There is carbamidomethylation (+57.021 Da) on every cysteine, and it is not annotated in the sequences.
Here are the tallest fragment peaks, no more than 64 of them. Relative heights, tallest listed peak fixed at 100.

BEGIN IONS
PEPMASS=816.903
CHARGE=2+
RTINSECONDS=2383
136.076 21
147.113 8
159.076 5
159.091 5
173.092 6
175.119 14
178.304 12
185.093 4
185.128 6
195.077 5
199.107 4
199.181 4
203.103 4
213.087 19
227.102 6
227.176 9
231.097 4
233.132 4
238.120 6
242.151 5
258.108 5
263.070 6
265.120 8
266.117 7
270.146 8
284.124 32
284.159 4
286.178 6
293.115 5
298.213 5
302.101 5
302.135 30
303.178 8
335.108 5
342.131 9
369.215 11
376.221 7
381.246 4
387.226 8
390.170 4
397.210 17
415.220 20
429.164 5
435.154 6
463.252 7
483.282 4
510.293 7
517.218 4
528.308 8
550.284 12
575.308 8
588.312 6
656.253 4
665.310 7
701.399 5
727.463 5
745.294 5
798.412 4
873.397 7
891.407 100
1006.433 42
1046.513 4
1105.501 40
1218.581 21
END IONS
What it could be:
1. ETALLVDPEN(+0.98)SSSAAK (0.99)
Mods: deamidation on N10
Formula: C68H113N17O29
Explained intensity: 69%
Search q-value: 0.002
Identified fragments: 147.11 -> y1, 376.22 -> y4, 463.25 -> y5, 550.28 -> y6, 665.31 -> y7, 891.41 -> y9, 1006.43 -> y10, 1105.50 -> y11, 1218.58 -> y12, 231.10 -> b2, 302.14 -> b3, 415.22 -> b4, 528.31 -> b5, 873.40 -> y9-H2O, 213.09 -> b2-H2O, 284.12 -> b3-H2O, 397.21 -> b4-H2O, 510.29 -> b5-H2O, 203.10 -> a2, 387.23 -> a4, 159.08 -> int(SA), 173.09 -> int(TA), 185.13 -> int(AL), 199.11 -> int(PE-CO), 199.18 -> int(LL-CO), 227.10 -> int(PE), 227.18 -> int(LL), 286.18 -> int(TAL), 298.21 -> int(ALL), 342.13 -> int(DPE), 429.16 -> int(PEN(+0.98)S)

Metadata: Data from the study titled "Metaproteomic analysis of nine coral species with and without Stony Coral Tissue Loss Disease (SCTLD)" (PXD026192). Experimental condition: organism: Pseudodiploria clivosa; material: coral nubbin (tissue with skeleton). Cleaved with trypsin. Acquisition was done on Orbitrap Fusion Lumos.